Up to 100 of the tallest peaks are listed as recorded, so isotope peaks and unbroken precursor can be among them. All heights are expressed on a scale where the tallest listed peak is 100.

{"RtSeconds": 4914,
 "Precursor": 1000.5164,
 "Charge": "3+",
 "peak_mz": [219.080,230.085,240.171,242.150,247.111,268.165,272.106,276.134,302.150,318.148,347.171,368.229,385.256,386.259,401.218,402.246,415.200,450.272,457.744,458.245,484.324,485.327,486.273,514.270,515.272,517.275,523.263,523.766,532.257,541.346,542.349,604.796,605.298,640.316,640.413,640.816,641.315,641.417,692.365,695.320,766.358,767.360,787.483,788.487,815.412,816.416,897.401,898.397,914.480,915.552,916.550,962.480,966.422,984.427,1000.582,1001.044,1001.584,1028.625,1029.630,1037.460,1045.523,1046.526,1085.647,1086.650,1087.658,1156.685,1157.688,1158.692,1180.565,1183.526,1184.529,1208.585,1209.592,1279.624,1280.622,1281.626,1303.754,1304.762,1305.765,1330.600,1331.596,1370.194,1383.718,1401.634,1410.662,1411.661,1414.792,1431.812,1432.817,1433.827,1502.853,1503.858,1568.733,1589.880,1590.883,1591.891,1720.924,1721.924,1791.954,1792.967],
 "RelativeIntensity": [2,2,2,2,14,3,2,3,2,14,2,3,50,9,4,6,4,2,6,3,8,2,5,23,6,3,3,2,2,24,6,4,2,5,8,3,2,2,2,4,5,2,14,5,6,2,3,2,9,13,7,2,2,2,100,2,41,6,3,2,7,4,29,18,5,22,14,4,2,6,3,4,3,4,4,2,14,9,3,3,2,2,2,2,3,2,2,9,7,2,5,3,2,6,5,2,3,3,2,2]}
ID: VM(ox)APVPGFVMYAMSAQFAGLQFVGVPLR - 99%
Calculated mass: 2998.5271 Da
From protein: Histidinol-phosphate aminotransferase (hisC, Q0K688)
Residues: 111-138
Protein's organism: Cupriavidus necator
Measured neutral mass: 2998.527 Da
Peaks accounted for:
y3 385.256
y4 484.324
y5 541.346
y6 640.413
y7 787.483
y9 1028.625
y10 1085.647
y11 1156.685
y12 1303.754
y13 1431.812
y14 1502.853
y15 1589.880
y16 1720.924
y17 1791.954
b2 247.111
b3 318.148
b4 415.200
b5 514.270
b8 815.412
b9 914.480
b10 1045.523
b11 1208.585
b12 1279.624
b13 1410.662
b15 1568.733
y3-NH3 368.229
y13-NH3 1414.792
b5-CH4SO 450.272
a5 486.273
int. M(ox)A 219.080
int. LQ 242.150
int. APV 268.165
int. QF 276.134
int. PGF 302.150
int. AQF 347.171
int. VPGF 401.218
int. PGFVM 532.257
int. PGFVMY 695.320
y3 M+1 386.259
y4 M+1 485.327
b5 M+1 515.272
y5 M+1 542.349
y6 M+1 641.417
y7 M+1 788.487
b8 M+1 816.416
y9 M+1 1029.630
b10 M+1 1046.526
y10 M+1 1086.650
y10 M+2 1087.658
y11 M+1 1157.688
y11 M+2 1158.692
b11 M+1 1209.592
b12 M+1 1280.622
b12 M+2 1281.626
y12 M+1 1304.762
y12 M+2 1305.765
b13 M+1 1411.661
y13 M+1 1432.817
y13 M+2 1433.827
y14 M+1 1503.858
y15 M+1 1590.883
y15 M+2 1591.891
y16 M+1 1721.924
y17 M+1 1792.967

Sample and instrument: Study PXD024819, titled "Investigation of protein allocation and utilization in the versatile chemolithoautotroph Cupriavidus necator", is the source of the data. Sample from Cupriavidus necator H16. The study asks how the chemolithoautotroph Cupriavidus necator H16 allocates its proteome across growth conditions. Cells were grown in chemostats limited by fructose, formate, succinate or ammonium, with the dilution (growth) rate raised stepwise from 0.05 to 0.25 per hour. Steady-state proteomes were quantified label-free and used to constrain a resource balance analysis model. Conditions of this sample: strain: H16 (DSM 428); genome: GCA_000009285.2; material: whole cells; setting: chemostat steady state; medium: minimal medium, ammonium limitation (fructose carbon source); dilution rate: 0.20 per hour. enzyme=trypsin. Fragmentation by HCD; spectra measured on Q Exactive HF.